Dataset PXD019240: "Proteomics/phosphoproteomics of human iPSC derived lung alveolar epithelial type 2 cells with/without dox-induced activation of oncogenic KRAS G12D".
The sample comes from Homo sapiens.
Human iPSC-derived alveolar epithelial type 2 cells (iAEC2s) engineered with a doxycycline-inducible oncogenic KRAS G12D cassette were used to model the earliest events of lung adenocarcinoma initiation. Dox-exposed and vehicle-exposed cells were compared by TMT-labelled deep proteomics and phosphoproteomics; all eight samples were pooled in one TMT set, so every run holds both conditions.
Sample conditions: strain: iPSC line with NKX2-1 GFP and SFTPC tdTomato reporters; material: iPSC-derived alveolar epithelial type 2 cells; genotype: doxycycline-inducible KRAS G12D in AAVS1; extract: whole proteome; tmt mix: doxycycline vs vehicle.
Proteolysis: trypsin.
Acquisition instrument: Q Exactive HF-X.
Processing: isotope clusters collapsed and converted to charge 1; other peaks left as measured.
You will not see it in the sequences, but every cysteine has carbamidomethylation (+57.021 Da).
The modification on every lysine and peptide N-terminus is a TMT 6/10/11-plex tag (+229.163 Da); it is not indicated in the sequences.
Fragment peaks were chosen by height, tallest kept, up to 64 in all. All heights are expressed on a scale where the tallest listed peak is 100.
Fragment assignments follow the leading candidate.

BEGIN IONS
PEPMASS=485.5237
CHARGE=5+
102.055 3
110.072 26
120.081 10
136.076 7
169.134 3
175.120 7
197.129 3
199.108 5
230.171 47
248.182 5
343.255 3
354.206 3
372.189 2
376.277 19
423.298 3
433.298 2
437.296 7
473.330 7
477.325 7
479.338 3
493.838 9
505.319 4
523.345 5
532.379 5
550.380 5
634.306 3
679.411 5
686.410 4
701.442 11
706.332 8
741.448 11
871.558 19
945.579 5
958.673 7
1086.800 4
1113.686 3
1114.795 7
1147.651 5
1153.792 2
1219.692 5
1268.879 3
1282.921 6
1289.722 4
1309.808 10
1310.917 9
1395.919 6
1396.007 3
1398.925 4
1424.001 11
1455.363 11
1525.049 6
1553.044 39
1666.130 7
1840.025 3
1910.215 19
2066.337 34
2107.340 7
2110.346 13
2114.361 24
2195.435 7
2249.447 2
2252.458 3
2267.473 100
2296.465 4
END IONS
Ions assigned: 376.277 y1 +K | 532.379 y2 +R | 871.558 y5 +LPE | 1113.686 y7 +LE | 1309.808 y9 +PV | 343.255 b1 +I | 1114.795 b4 +KGK | 1310.917 b6 +PV | 1424.001 b7 +L | 1553.044 b8 +E | 1666.130 b9 +L | 741.448 y4-NH3 | 1086.800 a4 | 1282.921 a6 | 1396.007 a7 | 1525.049 a8 | 102.055 imm. E | 230.171 intact tag
Best candidate: IKGKPVLELPERK
ID confidence: 99%
Mods: only the fixed ones; Matched intensity: 33%; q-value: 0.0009; From protein: Helicase-like transcription factor (HLTF, Q14527); Residues: 650-662; Order not fixed by the main ion series: K2-K4, P5-V6, P10-E11